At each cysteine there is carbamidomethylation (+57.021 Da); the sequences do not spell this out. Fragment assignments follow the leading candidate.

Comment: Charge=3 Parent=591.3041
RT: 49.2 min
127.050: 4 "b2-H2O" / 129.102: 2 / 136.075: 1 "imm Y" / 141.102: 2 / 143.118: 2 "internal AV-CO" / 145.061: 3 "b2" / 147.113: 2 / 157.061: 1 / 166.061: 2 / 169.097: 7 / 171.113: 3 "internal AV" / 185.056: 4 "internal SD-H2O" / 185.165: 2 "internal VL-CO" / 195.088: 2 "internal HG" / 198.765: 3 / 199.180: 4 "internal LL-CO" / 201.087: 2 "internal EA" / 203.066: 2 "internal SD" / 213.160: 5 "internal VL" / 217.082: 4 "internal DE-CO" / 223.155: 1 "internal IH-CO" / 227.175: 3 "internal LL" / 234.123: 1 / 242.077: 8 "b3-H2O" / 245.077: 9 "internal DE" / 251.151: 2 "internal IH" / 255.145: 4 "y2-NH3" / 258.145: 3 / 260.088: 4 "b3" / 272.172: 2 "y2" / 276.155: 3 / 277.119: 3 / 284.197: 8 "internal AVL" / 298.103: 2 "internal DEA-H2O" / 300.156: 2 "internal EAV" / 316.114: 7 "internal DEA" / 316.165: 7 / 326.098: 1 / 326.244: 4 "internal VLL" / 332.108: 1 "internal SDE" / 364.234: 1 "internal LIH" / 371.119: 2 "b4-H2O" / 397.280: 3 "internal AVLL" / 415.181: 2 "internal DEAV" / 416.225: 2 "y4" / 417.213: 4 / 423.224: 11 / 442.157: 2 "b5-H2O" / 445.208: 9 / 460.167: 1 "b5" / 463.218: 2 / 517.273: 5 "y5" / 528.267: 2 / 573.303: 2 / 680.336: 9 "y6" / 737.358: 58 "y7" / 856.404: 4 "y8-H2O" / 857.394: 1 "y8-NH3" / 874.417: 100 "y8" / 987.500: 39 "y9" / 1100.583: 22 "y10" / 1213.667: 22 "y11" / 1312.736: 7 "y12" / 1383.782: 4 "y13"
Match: GSDEAVLLIHGYTGSPR
How sure: secure, 99%
Chemical formula: C77H122N22O26
Calculated monoisotopic mass: 1770.8901 Da
Error: +0.2 ppm
Bonds covered: 13 of 16
Protein: Alpha/beta fold hydrolase (FUT82_12860, A0A0B7GWZ7)
Observed mass: 1770.890 Da
Order not fixed by the main ion series: G1-S2, G14-S15, P16-R17

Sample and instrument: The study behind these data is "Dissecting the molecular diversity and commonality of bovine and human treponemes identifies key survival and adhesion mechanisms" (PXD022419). Experimental condition: organism: Treponema phagedenis; material: cell pellet. The peptides come from proteins digested with trypsin. Instrument for these spectra: Q Exactive.